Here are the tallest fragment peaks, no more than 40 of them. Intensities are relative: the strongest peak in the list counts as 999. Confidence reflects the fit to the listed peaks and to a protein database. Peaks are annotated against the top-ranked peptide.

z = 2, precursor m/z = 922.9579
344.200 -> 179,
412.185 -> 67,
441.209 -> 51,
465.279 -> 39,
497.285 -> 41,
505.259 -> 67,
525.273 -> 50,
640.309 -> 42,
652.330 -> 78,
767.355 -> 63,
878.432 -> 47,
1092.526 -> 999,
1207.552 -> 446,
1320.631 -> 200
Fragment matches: 344.200 -> b3-H2O, 412.185 -> TFY internal, 505.259 -> y4, 525.273 -> b4, 652.330 -> y5, 767.355 -> y6, 1092.526 -> y9, 1207.552 -> y10, 1320.631 -> y11
Assignment: ITFYLDPEVDFTQEK
Probability: 90%
Other candidates: -
Mods: none; Calculated monoisotopic mass: 1843.8880 Da; Mass error: +7.2 ppm; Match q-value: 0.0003

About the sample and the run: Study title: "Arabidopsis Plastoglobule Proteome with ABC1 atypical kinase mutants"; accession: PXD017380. Species: Arabidopsis thaliana. Thylakoids pelleted from leaf homogenate; plastoglobules released by sonication and floated on sucrose, lyophilized; SDS-PAGE, lanes cut into 7 or 9 slices, in-gel trypsin digestion; label-free nano-LC-MS/MS on Q Exactive. Experimental condition: strain: Col-0; time: 2.5 weeks growth; medium: soil, 16 hour photoperiod. Peptides were generated by digestion with trypsin. The instrument was Q Exactive.